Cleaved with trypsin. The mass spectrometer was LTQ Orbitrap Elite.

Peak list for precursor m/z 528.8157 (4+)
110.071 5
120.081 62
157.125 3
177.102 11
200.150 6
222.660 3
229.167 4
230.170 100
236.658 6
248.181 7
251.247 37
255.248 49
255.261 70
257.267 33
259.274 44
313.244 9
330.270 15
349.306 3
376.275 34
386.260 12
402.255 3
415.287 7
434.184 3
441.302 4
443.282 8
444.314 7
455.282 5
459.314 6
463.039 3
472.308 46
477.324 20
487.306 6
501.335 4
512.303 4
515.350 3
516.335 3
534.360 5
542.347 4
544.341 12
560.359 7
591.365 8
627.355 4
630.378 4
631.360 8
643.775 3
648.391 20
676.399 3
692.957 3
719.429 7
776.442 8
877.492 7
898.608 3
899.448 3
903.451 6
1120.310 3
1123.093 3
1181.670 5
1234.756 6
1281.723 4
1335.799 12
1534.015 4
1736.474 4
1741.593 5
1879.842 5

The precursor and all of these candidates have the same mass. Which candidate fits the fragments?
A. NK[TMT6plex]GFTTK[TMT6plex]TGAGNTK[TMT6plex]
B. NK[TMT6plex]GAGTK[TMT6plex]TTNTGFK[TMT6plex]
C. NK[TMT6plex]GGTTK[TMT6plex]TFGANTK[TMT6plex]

Candidate A. Matching b and y ions: 12 for A, 3 for B and 6 for C.

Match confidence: 90%
Identified fragments:
- 120.08: imm(F)
- 230.17: tag ion
- 236.66: b2++
- 376.28: y1
- 444.31: a2
- 455.28: b2-NH3
- 459.31: y2-H2O
- 472.31: b2
- 477.32: y2
- 501.34: a3
- 512.30: b3-NH3
- 516.34: int K[TMT6plex]TG
- 542.35: int TTK[TMT6plex]-H2O
- 560.36: int TTK[TMT6plex]
- 591.37: y3
- 630.38: y4-H2O
- 631.36: y4-NH3
- 648.39: y4
- 676.40: b4
- 719.43: y5
- 776.44: y6
- 877.49: y7
- 1234.76: y8
- 1335.80: y9